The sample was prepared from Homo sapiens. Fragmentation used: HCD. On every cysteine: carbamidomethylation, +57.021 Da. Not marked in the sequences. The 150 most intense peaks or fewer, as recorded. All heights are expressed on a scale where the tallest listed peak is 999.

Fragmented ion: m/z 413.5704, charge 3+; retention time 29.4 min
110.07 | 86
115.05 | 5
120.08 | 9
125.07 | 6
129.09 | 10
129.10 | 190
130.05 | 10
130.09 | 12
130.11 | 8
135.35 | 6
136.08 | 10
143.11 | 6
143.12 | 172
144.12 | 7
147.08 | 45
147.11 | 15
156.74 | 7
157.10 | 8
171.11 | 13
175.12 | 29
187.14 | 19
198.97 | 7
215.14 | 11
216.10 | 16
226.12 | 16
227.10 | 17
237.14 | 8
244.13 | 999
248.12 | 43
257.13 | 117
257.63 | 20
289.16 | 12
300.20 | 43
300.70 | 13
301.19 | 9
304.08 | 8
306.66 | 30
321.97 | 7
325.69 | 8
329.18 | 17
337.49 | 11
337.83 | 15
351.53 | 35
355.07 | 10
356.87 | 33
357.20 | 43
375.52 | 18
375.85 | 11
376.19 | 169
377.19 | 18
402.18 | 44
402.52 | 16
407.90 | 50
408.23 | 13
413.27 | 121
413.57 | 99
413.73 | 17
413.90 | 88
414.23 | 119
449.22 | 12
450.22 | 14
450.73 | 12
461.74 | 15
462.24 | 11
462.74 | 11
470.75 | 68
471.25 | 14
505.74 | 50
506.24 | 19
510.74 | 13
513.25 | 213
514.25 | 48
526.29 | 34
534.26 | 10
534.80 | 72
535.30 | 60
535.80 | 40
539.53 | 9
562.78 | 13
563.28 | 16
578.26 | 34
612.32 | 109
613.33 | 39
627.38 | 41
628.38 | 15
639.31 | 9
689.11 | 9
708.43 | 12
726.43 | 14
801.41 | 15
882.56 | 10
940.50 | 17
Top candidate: GLKNTLVHSNR
Confidence: 0.99
Formula: C52H91N19O16
Theoretical neutral mass: 1237.6891 Da
Precursor error: +0.2 ppm
Explained intensity: 46%
Protein match: PI-PLC X domain-containing protein 2 (PLCXD2, Q0VAA5)
Residues: 281-291
Species: Homo sapiens
Fragment ions:
110.07  imm H
143.12  a2
144.12  a2 iso1
171.11  b2
175.12  y1
187.14  internal-TL-CO
215.14  internal-TL
216.10  internal-NT
248.12  y4-H2O++
257.13  y4++
257.63  y4++ iso1
289.16  y2
306.66  y5++
329.18  internal-NTL
356.87  y9+++
357.20  y9+++ iso1
376.19  y3
377.19  y3 iso1
407.90  parent-NH3+++
408.23  parent-NH3+++ iso1
413.57  parent+++
413.90  parent+++ iso1
470.75  y8++
471.25  y8++ iso1
513.25  y4
514.25  y4 iso1
526.29  y9-NH3++
534.80  y9++
535.30  y9++ iso1
535.80  y9++ iso2
612.32  y5
613.33  y5 iso1
627.38  b6
628.38  b6 iso1
708.43  b7-H2O
940.50  y8